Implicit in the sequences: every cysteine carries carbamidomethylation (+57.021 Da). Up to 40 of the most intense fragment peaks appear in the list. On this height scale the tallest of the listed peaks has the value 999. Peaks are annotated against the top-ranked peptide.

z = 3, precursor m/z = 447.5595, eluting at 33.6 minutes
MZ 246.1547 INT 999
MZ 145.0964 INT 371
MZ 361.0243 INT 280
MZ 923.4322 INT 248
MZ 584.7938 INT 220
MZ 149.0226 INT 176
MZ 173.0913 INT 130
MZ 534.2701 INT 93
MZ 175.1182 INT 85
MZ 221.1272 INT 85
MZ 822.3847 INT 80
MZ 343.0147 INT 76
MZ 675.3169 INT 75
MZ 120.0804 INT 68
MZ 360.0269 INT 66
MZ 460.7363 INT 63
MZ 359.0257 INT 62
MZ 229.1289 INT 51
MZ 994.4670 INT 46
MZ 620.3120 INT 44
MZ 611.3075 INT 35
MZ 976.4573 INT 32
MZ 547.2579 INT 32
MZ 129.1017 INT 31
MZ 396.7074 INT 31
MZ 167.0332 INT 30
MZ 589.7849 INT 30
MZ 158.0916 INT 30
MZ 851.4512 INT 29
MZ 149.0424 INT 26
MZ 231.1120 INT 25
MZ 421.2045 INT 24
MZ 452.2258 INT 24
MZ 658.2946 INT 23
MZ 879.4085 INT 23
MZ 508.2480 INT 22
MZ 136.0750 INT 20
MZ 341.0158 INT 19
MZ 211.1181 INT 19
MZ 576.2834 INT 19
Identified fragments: [(120.0804, "imm(F)"), (145.0964, "a2"), (158.0916, "y1-NH3"), (173.0913, "b2"), (175.1182, "y1"), (229.1289, "y2-NH3"), (246.1547, "y2"), (396.7074, "y6++"), (421.2045, "b4"), (452.2258, "y7-NH3++"), (460.7363, "y7++"), (508.2480, "y4"), (534.2701, "y8++"), (547.2579, "int(QRFD)"), (576.2834, "y9-NH3++"), (584.7938, "y9++"), (611.3075, "y10-H2O++"), (620.3120, "y10++")]
Sequence: TATFQQRFDAR (prob. 99%)
Modified residues: none
Error: -4.9 ppm
Explained intensity: 61%
Bonds covered: 8 of 10
Protein: Polymerase delta-interacting protein 3 (POLDIP3, Q9BY77)
Residues the ladder does not order: Q6-R7, F8-D9

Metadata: Derived from Homo sapiens. The peptides come from proteins digested with trypsin. Fragment ions were generated by HCD.